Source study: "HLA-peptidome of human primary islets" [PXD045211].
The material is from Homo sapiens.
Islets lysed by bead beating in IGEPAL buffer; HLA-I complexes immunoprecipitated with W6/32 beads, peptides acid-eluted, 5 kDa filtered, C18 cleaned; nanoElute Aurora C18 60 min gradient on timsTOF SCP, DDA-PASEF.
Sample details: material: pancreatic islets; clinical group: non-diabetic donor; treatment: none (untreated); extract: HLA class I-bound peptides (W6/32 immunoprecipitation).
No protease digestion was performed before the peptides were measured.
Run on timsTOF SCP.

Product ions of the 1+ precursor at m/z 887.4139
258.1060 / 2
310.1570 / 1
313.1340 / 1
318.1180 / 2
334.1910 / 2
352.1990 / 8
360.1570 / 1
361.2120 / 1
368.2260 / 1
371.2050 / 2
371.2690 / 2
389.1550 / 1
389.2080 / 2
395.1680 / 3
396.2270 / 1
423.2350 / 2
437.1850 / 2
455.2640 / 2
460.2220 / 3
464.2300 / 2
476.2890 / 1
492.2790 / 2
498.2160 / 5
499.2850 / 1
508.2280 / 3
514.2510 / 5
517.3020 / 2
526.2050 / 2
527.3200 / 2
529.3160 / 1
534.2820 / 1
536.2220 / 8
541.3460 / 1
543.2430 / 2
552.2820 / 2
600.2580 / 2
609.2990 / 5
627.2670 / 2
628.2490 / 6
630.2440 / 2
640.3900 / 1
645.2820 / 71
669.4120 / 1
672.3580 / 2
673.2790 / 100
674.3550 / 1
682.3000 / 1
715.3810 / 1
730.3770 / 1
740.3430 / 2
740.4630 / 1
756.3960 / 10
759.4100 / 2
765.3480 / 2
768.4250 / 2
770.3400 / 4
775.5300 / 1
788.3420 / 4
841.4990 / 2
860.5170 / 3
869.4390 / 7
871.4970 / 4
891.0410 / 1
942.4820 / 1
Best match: FMGEAHPV
How sure: secure
Molecular formula: C40H58N10O11S; Calculated monoisotopic mass: 886.4007 Da; Explained intensity: 67%; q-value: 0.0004; Neutral mass: 886.407 Da; Order taken from the database: none
Fragment assignments:
int(GEA) 258.11
int(MGE) 318.12
y3-H2O 334.19
y3 352.20
int(MGEA) 389.16
int(GEAH) 395.17
y4 423.24
a5 508.23
y5-H2O 534.28
b5 536.22
y5 552.28
y6 609.30
a6 645.28
b6 673.28
y7 740.34
b7 770.34